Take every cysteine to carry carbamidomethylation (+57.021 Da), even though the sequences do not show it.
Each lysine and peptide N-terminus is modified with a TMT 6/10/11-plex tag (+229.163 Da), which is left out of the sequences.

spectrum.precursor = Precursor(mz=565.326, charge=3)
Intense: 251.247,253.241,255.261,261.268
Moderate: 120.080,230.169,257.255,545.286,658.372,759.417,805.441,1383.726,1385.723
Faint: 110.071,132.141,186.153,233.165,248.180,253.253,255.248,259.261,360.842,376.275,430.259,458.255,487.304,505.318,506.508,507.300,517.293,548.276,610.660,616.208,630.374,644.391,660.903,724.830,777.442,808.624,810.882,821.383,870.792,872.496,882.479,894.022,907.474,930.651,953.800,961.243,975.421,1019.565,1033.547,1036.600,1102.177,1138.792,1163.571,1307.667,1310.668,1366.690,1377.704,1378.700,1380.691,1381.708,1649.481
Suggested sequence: NNSIFIDREK
Probability: 0.99
Modifications: only the fixed ones | Theoretical neutral mass: 1692.9565 Da | Share of listed intensity explained: 27% | Backbone bonds with an ion: 7 of 9 | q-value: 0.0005 | Observed mass: 1692.956 Da
Matched peaks:
m/z 120.08: F immonium
m/z 230.17: intact tag
m/z 376.28: y1+
m/z 430.26: a2+
m/z 458.26: b2+
m/z 487.30: y2-H2O+
m/z 505.32: y2+
m/z 517.29: a3+
m/z 545.29: b3+
m/z 630.37: a4+
m/z 644.39: y3-NH3+
m/z 658.37: b4+
m/z 759.42: y4-NH3+
m/z 777.44: a5+
m/z 805.44: b5+
m/z 872.50: y5-NH3+
m/z 1019.57: y6-NH3+
m/z 1033.55: b7+
m/z 1036.60: y6+

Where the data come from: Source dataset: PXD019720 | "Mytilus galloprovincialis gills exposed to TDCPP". Sample from Mytilus galloprovincialis. Conditions of this sample: run type: fraction series; material: gills; mixed conditions: control, solvent control (acetone) and TDCPP 10 µg/L at 7 and 28 days; extract: high pH reversed-phase peptide fraction; fraction: fraction 5. Proteins were subjected to digestion with trypsin. The instrument used was LTQ Orbitrap Elite.